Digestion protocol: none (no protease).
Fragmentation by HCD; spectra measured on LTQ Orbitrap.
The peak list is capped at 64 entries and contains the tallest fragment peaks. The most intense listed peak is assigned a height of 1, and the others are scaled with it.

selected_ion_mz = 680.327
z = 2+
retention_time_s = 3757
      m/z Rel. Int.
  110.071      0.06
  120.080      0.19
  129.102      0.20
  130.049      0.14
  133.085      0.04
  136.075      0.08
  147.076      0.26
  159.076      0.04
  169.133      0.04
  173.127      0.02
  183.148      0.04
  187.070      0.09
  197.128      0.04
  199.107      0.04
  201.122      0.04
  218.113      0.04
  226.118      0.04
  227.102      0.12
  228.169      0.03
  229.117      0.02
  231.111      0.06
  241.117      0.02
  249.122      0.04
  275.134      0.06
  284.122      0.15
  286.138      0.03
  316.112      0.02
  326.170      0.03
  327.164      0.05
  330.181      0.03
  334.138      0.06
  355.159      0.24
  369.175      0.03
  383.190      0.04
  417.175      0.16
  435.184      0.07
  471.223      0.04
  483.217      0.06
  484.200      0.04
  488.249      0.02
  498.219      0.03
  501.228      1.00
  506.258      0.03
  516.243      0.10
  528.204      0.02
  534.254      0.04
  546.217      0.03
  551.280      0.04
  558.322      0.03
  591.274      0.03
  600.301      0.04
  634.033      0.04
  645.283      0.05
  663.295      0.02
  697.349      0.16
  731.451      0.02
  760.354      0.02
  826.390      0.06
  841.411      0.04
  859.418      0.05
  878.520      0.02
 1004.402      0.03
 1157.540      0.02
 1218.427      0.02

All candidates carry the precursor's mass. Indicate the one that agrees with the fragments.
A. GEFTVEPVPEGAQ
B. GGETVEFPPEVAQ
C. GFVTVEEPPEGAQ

Answer: A (GEFTVEPVPEGAQ).

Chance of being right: 0.99
Labelled peaks: 147.076 [y1]; 218.113 [y2]; 275.134 [y3]; 501.228 [y5]; 600.301 [y6]; 697.349 [y7]; 826.390 [y8]; 187.070 [b2]; 334.138 [b3]; 435.184 [b4]; 534.254 [b5]; 663.295 [b6]; 760.354 [b7]; 859.418 [b8]; 130.049 [y1-NH3]; 483.217 [y5-H2O]; 484.200 [y5-NH3]; 417.175 [b4-H2O]; 516.243 [b5-H2O]; 645.283 [b6-H2O]; 841.411 [b8-H2O]; 159.076 [a2]; 506.258 [a5]; 169.133 [int PV-CO]; 173.127 [int TV-CO]; 197.128 [int PV]; 199.107 [int EP-CO]; 201.122 [int TV]; 227.102 [int EP]; 229.117 [int VE]; 231.111 [int FT-H2O]; 249.122 [int FT]; 284.122 [int PEG]; 326.170 [int VEP]; 355.159 [int PEGA]; 383.190 [int VPEG]; 551.280 [int PVPEGA]; 120.080 [imm(F)]